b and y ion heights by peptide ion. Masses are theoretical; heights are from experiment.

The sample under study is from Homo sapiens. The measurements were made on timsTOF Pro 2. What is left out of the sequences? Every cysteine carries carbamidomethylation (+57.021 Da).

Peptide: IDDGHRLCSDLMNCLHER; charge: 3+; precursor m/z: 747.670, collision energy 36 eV
304.16:691 y2+
347.67:804 b6++
414.69:999 y6++
441.22:201 y3+
480.21:389 y7++
484.22:644 b8++
527.74:959 b9++
536.75:677 y8++
554.30:449 y4+
585.25:570 b10++
594.27:738 y9++
641.80:543 b11++
694.33:396 b6+
707.32:677 b12++
714.34:650 y5+
717.80:456 y11++
828.38:268 y6+
844.35:637 b14++
852.39:523 y13++
920.92:309 y14++
949.43:523 y15++
959.42:804 y7+
969.42:282 b16++
1006.95:516 y16++
1033.95:684 b17++
1054.47:490 b9+
1064.46:959 y17++
1072.50:530 y8+
1169.50:396 b10+
1187.53:442 y9+
1282.58:389 b11+
1413.62:309 b12+

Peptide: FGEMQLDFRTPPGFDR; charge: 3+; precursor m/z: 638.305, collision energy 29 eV
334.14:876 b3+
546.78:514 y9++
591.29:253 y5+
604.30:340 y10++
660.84:470 y11++
661.81:514 b11++
688.34:442 y6+
724.87:934 y12++
790.39:355 y13++
821.35:463 b7+
854.91:376 y14++
883.42:999 y15++
1225.57:65 b10+

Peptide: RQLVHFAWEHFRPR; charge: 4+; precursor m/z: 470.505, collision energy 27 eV
272.17:323 y2+
317.69:536 b5++
356.70:792 y5++
398.25:573 b3+
421.23:621 y6++
426.75:536 b7++
497.32:591 b4+
549.78:408 y8++
623.32:999 y9++
634.38:280 b5+
712.40:262 y5+
1027.52:55 y7+

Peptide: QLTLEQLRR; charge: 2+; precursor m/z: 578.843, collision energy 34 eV
242.15:819 b2+
331.22:999 y2+
343.20:939 b3+
444.30:505 y3+
572.36:373 y4+
701.41:590 y5+
713.38:313 b6+
814.49:638 y6+
826.47:819 b7+
915.54:855 y7+
982.57:759 b8+

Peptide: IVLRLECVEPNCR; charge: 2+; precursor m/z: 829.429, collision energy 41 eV
482.34:999 b4+
546.25:268 y4+
675.29:484 y5+
724.47:618 b6+
774.36:175 y6+
934.39:865 y7+
983.57:391 b8+
1112.61:628 b9+
1483.74:927 b12+

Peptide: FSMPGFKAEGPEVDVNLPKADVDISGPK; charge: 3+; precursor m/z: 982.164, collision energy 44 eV
388.22:300 y4+
501.30:399 y5+
620.35:374 y12++
667.29:187 b6+
677.37:999 y13++
715.40:753 y7+
726.91:271 y14++
784.42:364 y15++
795.39:231 b7+
830.43:128 y8+
833.95:379 y16++
853.40:463 b16++
866.42:182 b8+
898.48:271 y17++
901.46:300 y9+
909.94:271 b17++
975.51:330 y19++
995.47:300 b9+
1029.56:138 y10+
1040.03:399 y20++
1075.55:369 y21++
1126.61:684 y11+
1139.60:389 y22++
1241.64:221 y24++
1278.58:335 b12+
1290.17:325 y25++
1353.74:157 y13+

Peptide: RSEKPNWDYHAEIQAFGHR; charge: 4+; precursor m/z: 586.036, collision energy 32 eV
369.20:396 y3+
479.25:299 y8++
501.28:320 b4+
507.24:999 b8++
514.77:331 y9++
516.27:348 y4+
583.30:521 y10++
587.30:972 y5+
588.78:494 b9++
657.30:581 b10++
692.82:402 b11++
715.36:592 y6+
722.34:657 y12++
757.34:706 b12++
813.89:358 b13++
828.45:396 y7+
898.45:386 b7+
957.49:472 y8+
1013.48:125 b8+
1028.53:418 y9+
1176.54:190 b9+
1313.60:261 b10+

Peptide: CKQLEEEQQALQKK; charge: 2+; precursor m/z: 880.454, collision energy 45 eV
530.28:936 b4+
587.39:670 y5+
917.40:557 b7+
1101.59:999 y9+
1343.72:354 y11+

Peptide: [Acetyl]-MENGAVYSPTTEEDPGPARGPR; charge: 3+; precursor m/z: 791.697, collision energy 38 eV
417.14:674 b3+
474.17:325 b4+
545.20:991 b5+
644.27:455 b6+
783.88:999 y15++
807.46:503 y8+
865.41:171 y16++
914.94:959 y17++
950.46:520 y18++
978.97:479 y19++
1036.00:406 y20++
1180.57:414 y11+

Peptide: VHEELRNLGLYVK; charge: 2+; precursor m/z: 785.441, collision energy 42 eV
237.13:872 b2+
246.18:999 y2+
366.18:978 b3+
409.24:606 y3+
495.22:617 b4+
579.35:712 y5+
692.43:436 y6+
962.58:967 y8+
991.53:383 b8+
1075.66:712 y9+
1161.64:500 b10+
1204.70:436 y10+
1324.70:606 b11+
1333.75:414 y11+
1423.77:298 b12+

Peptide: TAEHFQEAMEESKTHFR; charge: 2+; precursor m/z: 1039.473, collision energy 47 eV
560.29:999 y4+
914.40:539 b8+
1235.58:896 y10+
1390.56:241 b12+
1518.65:103 b13+
1639.75:402 y13+

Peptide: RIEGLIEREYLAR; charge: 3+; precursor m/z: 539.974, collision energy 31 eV
270.19:340 b2+
359.24:283 y3+
399.24:474 b3+
456.26:309 b4+
484.29:572 b8++
522.30:999 y4+
548.81:412 b9++
569.34:180 b5+
610.34:556 y10++
630.34:309 b10++
651.35:381 y5+
674.86:458 y11++
682.42:433 b6+
686.88:561 b11++
722.40:525 b12++
731.41:448 y12++
811.47:345 b7+
936.49:371 y7+